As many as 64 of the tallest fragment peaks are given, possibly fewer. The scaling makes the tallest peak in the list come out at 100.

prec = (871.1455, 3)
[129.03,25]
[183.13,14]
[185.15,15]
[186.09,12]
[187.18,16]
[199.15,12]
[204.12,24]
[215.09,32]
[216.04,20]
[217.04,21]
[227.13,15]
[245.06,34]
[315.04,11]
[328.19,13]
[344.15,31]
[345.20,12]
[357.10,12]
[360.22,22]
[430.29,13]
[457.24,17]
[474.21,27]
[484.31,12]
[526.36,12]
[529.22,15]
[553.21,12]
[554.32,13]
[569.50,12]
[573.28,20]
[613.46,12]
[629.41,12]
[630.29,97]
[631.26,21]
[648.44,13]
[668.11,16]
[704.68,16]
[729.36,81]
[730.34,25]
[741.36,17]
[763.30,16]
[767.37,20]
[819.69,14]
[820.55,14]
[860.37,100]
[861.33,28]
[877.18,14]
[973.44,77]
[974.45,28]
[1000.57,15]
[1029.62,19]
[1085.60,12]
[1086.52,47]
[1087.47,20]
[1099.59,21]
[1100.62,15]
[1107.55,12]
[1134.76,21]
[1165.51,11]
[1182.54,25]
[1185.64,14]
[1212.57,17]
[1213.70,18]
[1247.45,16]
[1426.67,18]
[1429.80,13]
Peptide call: VDEPLNVEGKTPFVILMVGVNGVGK 99%
PTMs: none; Molecular formula: C118H195N29O35S; Mass error: +2.1 ppm; Intensity explained: 61%; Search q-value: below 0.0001; Measured neutral mass: 2610.415 Da
Ions assigned: 129.03 is y1-H2O; 204.12 is y2; 215.09 is b2; 344.15 is b3; 360.22 is y4; 474.21 is y5; 554.32 is b5; 573.28 is y6; 630.29 is y7; 631.26 is y7 iso1; 729.36 is y8; 730.34 is y8 iso1; 763.30 is b14^2+; 767.37 is b7; 860.37 is y9; 861.33 is y9 iso1; 973.44 is y10; 974.45 is y10 iso1; 1029.62 is y20^2+; 1086.52 is y11; 1087.47 is y11 iso1; 1134.76 is y22^2+; 1165.51 is b11-NH3; 1182.54 is b11; 1185.64 is y12; 1426.67 is b13; 1429.80 is y14

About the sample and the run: The enzyme used for digestion was trypsin. The spectra come from Orbitrap Fusion, and fragmentation was by HCD. Fragment m/z values are accurate only to about 0.5.